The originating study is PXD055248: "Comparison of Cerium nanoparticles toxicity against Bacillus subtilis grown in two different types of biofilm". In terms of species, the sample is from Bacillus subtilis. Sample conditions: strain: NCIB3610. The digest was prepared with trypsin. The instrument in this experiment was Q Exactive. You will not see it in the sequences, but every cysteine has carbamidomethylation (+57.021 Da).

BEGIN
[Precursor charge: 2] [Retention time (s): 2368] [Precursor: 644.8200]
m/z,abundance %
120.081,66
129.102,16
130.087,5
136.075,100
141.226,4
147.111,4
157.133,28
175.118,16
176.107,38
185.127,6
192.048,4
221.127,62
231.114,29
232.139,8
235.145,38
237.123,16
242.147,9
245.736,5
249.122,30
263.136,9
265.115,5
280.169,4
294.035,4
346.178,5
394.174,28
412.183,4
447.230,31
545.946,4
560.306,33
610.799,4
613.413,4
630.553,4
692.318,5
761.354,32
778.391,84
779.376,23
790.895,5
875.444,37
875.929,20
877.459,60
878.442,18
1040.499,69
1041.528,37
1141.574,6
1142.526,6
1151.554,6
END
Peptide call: FTYVW[Dioxidation]LTNGR
Reliability: 0.90
Modifications: dioxidation on W5
Molecular formula: C60H85N15O17
Intensity explained: 71%
Backbone bonds with an ion: 9 of 9
Measured neutral mass: 1287.625 Da
Order not shown by the fragments: none
What each peak is: 120.081 is imm F, 136.075 is imm Y, 175.118 is y1, 221.127 is a2, 231.114 is b2-H2O, 232.139 is y2, 235.145 is internal-YV-CO, 237.123 is internal-TY-CO, 249.122 is b2, 263.136 is internal-YV, 265.115 is internal-TY, 346.178 is y3, 394.174 is b3-H2O, 412.183 is b3, 447.230 is y4, 560.306 is y5, 761.354 is y6-NH3, 778.391 is y6, 877.459 is y7, 1040.499 is y8, 1141.574 is y9